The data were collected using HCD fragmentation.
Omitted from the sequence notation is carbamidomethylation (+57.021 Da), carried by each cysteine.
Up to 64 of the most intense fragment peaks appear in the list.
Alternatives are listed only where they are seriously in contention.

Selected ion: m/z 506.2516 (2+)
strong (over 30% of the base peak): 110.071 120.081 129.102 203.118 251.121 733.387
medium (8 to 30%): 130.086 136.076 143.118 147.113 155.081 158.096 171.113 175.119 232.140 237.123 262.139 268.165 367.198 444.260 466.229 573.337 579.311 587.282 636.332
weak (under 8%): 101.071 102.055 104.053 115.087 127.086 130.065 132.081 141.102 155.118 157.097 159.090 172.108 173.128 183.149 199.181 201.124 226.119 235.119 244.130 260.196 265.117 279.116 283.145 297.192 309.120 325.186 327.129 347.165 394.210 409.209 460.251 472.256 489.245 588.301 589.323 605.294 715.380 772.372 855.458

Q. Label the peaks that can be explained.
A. 147.113 is y1 | 262.139 is y2 | 409.209 is y3 | 466.229 is y4 | 579.311 is y5 | 636.332 is y6 | 733.387 is y7 | 367.198 is y7^2 | 279.116 is b2 | 129.102 is y1-H2O | 130.086 is y1-NH3 | 244.130 is y2-H2O | 715.380 is y7-H2O | 251.121 is a2 | 268.165 is internal-PGL | 325.186 is internal-PGLG | 472.256 is internal-PGLGF | 587.282 is internal-PGLGFD | 104.053 is imm M | 120.081 is imm F

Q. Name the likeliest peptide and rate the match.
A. FMPGLGFDK
Conf.: high, 99%
Also possible: none close

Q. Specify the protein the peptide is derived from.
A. 5-formyltetrahydrofolate cyclo-ligase (MTHFS, P49914), residues 133 to 141.

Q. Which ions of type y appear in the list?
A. y1, y2, y3, y4, y5, y6 and y7.